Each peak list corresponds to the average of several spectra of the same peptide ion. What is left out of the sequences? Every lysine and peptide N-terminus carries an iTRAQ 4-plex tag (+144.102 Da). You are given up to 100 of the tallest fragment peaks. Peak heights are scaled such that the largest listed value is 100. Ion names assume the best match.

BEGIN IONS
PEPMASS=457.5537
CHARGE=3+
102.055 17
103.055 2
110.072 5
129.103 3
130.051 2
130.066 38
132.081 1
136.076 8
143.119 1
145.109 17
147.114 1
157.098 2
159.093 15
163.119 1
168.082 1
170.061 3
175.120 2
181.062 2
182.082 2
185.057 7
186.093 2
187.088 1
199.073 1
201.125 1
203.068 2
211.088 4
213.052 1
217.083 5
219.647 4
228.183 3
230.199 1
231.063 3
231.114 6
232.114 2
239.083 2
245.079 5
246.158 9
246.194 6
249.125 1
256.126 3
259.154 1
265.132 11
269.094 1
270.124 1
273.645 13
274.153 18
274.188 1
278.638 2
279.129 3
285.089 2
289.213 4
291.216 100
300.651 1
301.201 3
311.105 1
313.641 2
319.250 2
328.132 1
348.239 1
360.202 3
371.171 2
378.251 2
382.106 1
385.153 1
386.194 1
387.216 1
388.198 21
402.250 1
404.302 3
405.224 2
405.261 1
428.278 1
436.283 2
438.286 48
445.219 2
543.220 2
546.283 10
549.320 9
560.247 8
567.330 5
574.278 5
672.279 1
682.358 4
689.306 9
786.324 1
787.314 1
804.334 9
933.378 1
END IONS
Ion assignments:
- 291.216: y1+ +K
- 438.286: y2+ +F
- 219.647: y2++
- 567.330: y3+ +E
- 682.358: y4+ +D
- 274.153: b1+ +E
- 388.198: b2+ +N
- 574.278: b3+ +W
- 689.306: b4+ +D
- 804.334: b5+ +D
- 933.378: b6+ +E
- 274.188: y1-NH3+
- 549.320: y3-H2O+
- 371.171: b2-NH3+
- 672.279: b4-NH3+
- 786.324: b5-H2O+
- 787.314: b5-NH3+
- 246.158: a1+
- 360.202: a2+
- 546.283: a3+
- 203.068: internal DD-CO
- 217.083: internal DE-CO
- 231.063: internal DD
- 245.079: internal DE
- 102.055: imm E
- 159.093: imm W
- 145.109: whole tag
Possible sequences:
  ENWDDEFK	confident, 99%
Monoisotopic mass: 1369.6394 Da | Cleavages seen: 7 of 7 | Protein's organism: Plasmodium falciparum | Order taken from the database: none

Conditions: Species of origin: Plasmodium falciparum. Note that fragmentation was by HCD.